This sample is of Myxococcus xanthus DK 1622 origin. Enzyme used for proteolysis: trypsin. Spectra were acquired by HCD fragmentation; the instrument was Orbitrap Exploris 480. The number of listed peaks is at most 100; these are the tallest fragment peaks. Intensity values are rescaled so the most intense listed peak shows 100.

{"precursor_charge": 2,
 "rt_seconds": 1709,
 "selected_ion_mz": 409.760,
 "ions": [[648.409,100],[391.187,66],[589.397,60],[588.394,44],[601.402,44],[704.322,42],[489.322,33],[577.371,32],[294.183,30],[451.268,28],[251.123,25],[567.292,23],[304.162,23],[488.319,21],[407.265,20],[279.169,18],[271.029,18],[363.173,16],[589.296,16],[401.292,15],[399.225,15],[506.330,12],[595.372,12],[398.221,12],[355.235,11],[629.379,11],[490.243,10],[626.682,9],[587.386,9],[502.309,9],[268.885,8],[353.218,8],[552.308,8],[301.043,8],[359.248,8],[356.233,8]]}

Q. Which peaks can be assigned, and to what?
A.
294.183	y2 +FK
407.265	y3 +L
506.330	y4 +V
577.371	y5 +A
648.409	y6 +A
355.235	LAAV internal

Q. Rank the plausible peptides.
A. GLAAVLFK (secure, 99%)

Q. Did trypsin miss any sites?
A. Zero missed sites.